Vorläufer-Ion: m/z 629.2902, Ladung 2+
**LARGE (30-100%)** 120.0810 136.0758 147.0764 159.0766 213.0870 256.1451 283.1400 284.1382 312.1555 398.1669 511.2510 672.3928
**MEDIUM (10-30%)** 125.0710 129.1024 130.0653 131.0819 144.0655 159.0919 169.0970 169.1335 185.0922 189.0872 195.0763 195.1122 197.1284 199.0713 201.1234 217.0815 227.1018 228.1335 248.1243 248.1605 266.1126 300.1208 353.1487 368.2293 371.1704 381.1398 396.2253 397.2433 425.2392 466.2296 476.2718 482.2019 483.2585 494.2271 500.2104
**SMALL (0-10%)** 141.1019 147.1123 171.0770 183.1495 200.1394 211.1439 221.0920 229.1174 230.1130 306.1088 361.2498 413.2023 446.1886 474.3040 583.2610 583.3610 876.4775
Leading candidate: DPANIPWSETGA (prob. 0.85)
Elemental formula: C55H80N14O20 | Mass error: -1.2 ppm | Bond coverage: 5 of 11 | Observed mass: 1256.566 Da | Cleavage: one end was not made by the enzyme | Order taken from the database: D1-P2, A3-N4, P6-E9, G11-A12
Marked peaks: y2 147.0764, Imm-W 159.0919, a2 185.0922, b2-H2O 195.0763, b2 213.0870, y3-H2O 230.1130, y3 248.1243, b3-H2O 266.1126, internal PAN 283.1400, internal PWS 371.1704, b4-NH3 381.1398, internal PANI 396.2253, b4 398.1669, y5-H2O 446.1886, a5 483.2585, b5-NH3 494.2271, internal PWSE 500.2104, b5 511.2510

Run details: The sample: organism: Alternaria alternata; material: resting conidia. Cleavage enzyme: trypsin. These spectra were measured on Q Exactive.